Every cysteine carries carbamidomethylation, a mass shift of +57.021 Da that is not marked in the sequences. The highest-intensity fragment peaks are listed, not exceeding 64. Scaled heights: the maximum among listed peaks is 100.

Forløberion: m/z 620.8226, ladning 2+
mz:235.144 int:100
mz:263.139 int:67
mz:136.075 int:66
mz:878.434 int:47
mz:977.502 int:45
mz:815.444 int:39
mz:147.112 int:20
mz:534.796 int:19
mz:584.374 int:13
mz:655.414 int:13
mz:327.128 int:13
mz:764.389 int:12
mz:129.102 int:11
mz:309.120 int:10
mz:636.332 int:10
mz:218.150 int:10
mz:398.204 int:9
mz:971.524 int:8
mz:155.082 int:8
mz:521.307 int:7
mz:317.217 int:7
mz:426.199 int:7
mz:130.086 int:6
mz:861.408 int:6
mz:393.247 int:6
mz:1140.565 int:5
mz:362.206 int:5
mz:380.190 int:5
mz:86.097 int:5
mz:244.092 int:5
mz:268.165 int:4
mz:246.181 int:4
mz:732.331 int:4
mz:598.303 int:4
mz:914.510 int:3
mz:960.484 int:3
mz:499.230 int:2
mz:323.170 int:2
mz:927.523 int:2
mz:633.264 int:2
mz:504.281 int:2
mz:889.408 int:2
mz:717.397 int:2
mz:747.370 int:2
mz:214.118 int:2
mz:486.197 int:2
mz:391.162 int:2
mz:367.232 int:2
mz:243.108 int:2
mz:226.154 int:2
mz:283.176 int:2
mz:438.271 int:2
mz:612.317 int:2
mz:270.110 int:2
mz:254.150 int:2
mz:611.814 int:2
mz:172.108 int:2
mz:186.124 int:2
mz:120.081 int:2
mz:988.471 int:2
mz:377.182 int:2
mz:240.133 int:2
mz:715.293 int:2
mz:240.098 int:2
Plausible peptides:
#1 DGPGVCAPAVVAK 0.99
Modifications: only the fixed ones
Molecular formula: C53H89N15O17S
Monoisotopic mass: 1239.6282 Da
Share of listed intensity explained: 31%
Observed mass: 1239.631 Da
Matched peaks: {"147.112": "y1", "218.150": "y2", "317.217": "y3", "584.374": "y6", "655.414": "y7", "815.444": "y8", "914.510": "y9", "971.524": "y10", "534.796": "y11^2", "270.110": "b3", "327.128": "b4", "426.199": "b5", "129.102": "y1-H2O", "130.086": "y1-NH3", "309.120": "b4-H2O", "398.204": "a5", "611.814": "parent-H2O^2", "240.133": "internal APA", "254.150": "internal PGV", "268.165": "internal PAV", "367.232": "internal PAVV", "438.271": "internal PAVVA", "612.317": "parent-H2O^2 M+1"}
Looks chimeric with: VYVNQDQFVK/2 at m/z 620.32, with y2 246.181, b2 263.139, b3 362.206, y3 393.247, y4 521.307, y5 636.332, y6 764.389, y7 878.434, y8 977.502, y9 1140.565

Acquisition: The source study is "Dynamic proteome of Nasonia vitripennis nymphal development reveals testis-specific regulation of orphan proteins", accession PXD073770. Sample source (organism): Nasonia vitripennis. The peptides come from proteins digested with trypsin. Note that the instrument was Q Exactive HF.